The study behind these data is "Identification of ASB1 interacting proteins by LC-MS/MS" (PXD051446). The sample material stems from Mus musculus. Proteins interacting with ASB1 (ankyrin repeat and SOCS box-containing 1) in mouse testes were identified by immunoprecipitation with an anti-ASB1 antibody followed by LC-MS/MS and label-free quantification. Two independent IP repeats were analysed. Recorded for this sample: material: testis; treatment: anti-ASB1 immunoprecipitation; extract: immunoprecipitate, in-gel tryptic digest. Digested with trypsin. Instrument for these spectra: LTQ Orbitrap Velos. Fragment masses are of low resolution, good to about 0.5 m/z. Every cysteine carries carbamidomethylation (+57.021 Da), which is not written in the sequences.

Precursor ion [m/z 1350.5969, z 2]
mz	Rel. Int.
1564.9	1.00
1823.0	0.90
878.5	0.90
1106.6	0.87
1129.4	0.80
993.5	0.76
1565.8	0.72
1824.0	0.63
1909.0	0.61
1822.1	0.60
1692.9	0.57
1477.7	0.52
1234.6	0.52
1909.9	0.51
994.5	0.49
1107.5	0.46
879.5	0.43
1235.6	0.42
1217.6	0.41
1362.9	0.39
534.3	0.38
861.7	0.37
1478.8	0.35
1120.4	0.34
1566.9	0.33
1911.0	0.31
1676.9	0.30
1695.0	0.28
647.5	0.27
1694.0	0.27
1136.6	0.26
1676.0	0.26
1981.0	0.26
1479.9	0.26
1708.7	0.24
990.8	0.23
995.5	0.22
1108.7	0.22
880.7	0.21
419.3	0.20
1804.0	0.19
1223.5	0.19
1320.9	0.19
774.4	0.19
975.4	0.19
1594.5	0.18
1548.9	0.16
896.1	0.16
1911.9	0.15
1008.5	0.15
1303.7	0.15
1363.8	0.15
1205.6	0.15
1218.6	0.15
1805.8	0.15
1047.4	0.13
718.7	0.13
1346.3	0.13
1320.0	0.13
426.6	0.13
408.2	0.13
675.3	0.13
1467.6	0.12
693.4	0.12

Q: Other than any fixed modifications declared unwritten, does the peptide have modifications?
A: No, there is none to report.

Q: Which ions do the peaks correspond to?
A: 419.3 (y3), 534.3 (y4), 647.5 (y5), 718.7 (y6), 878.5 (y7), 993.5 (y8), 1106.6 (y9), 1234.6 (y10), 1362.9 (y11), 1477.7 (y12), 1564.9 (y13), 1692.9 (y14), 1822.1 (y15), 1909.0 (y16), 990.8 (y17 2+), 1129.4 (y20 2+), 1008.5 (b11), 1136.6 (b12), 1823.0 (b18), 1804.0 (y15-H2O), 774.4 (b9-H2O), 1205.6 (b13-H2O), 1805.8 (b18-NH3), 693.4 (a8), 994.5 (y8 13C), 1107.5 (y9 13C), 1235.6 (y10 13C), 1363.8 (y11 13C), 1478.8 (y12 13C), 1565.8 (y13 13C), 1694.0 (y14 13C), 1824.0 (b18 13C), 1909.9 (y16 13C)

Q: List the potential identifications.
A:
1. VGTADYGGASEQSDQQLDCALDLMR (99%)

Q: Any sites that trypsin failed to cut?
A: No site was missed.

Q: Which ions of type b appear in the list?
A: b11, b12 and b18.

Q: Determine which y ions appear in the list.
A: y3, y4, y5, y6, y7, y8, y9, y10, y11, y12, y13, y14, y15, y16, y17 and y20.